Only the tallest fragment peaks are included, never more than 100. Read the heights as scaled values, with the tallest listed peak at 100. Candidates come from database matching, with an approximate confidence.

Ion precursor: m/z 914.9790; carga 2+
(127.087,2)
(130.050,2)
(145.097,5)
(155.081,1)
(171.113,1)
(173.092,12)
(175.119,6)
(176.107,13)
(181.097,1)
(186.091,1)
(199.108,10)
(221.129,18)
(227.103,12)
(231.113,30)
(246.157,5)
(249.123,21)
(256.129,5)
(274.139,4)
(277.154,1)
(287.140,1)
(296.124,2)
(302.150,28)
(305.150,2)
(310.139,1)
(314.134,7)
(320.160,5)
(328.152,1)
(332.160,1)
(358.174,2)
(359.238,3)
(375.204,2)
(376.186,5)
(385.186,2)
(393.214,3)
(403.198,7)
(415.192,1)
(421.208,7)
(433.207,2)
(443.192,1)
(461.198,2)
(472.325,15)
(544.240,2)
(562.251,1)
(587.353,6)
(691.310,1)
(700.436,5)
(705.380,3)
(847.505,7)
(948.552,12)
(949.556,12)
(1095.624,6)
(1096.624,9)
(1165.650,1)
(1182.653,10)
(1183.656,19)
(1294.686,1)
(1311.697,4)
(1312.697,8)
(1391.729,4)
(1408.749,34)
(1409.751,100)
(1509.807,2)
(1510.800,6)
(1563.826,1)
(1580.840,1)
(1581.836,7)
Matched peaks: 175.119 [y1 +R], 246.157 [y2 +A], 359.238 [y3 +I], 472.325 [y4 +L], 587.353 [y5 +D], 700.436 [y6 +I], 847.505 [y7 +F], 948.552 [y8 +T], 1095.624 [y9 +F], 1182.653 [y10 +S], 1311.697 [y11 +E], 1408.749 [y12 +P], 1509.807 [y13 +T], 1580.840 [y14 +A], 249.123 [b2 +FT], 320.160 [b3 +A], 421.208 [b4 +T], 1391.729 [y12-NH3], 231.113 [b2-H2O], 302.150 [b3-H2O], 403.198 [b4-H2O], 221.129 [a2], 393.214 [a4], 145.097 [int(TA-CO)], 155.081 [int(TA-H2O)], 171.113 [int(TP-CO)], 173.092 [int(TA)], 181.097 [int(TP-H2O)], 199.108 [int(TP)], 227.103 [int(PE)], 256.129 [int(TAT-H2O)], 274.139 [int(TAT)], 296.124 [int(PES-H2O)], 310.139 [int(TPE-H2O)], 314.134 [int(PES)], 328.152 [int(TPE)], 376.186 [int(FID)], 562.251 [int(PESFT)], 949.556 [y8 M+1]
Hits:
  FTATPESFTFIDLIAR	99%
Modifications: none | Formula: C86H129N19O25 | Theoretical neutral mass: 1827.9407 Da | Mass error: +1.5 ppm | Backbone bonds with an ion: 14 of 15 | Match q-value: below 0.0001 | Measured neutral mass: 1827.943 Da | Residues whose order the peaks leave open: F1-T2

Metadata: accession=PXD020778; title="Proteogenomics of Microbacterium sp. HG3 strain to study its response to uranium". The sample was obtained from Microbacterium sp. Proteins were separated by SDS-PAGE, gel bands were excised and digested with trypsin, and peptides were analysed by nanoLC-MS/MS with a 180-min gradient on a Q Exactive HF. The sample: strain: HG3. Digested with trypsin. Mass spectrometer: Q Exactive HF.